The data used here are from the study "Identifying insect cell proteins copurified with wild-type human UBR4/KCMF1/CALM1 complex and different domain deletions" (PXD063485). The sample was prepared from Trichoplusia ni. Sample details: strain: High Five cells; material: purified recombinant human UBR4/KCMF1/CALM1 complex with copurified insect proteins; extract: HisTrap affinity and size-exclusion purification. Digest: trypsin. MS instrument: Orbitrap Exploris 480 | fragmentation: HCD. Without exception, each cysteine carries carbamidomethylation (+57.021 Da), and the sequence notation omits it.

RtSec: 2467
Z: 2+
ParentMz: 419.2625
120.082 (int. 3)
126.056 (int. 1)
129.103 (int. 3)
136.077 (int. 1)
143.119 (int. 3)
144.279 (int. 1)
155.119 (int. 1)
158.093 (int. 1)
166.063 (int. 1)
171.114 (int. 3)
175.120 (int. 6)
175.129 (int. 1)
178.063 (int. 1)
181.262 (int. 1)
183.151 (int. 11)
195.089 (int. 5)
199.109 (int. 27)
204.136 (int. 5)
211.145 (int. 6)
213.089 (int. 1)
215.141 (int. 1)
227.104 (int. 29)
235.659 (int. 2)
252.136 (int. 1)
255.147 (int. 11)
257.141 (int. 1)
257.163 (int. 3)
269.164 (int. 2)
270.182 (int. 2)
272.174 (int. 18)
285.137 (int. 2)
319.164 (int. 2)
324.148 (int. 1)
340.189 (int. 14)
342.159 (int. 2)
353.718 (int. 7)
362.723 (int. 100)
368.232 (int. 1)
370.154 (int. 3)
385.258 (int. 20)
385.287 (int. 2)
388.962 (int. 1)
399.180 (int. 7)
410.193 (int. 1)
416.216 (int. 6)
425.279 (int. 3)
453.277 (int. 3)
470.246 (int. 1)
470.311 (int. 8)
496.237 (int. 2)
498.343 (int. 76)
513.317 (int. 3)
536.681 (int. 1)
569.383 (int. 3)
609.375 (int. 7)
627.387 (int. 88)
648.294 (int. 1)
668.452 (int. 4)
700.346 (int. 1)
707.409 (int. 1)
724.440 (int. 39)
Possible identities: {"LPEIIPR": "near certain, 99%"}
Mods: none; Mass error: -1.8 ppm; Matched intensity: 83%; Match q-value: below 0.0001; From protein: Kinesin-like protein KIF20B isoform X1 (LOC113499871, A0A7E5W7P1); Taxon: Trichoplusia ni
Identified fragments: 362.723 is y6(2+), 627.387 is y5, 498.343 is y4, 724.440 is y6, 227.104 is int PE, 199.109 is int PE-28, 385.258 is y3, 272.174 is y2, 340.189 is b3, 255.147 is y2-17, 183.151 is a2, 353.718 is y6-18(2+), 609.375 is y5-18, 211.145 is b2, 175.120 is y1, 453.277 is b4, 425.279 is a4, 707.409 is y6-17, 158.093 is y1-17, 368.232 is y3-17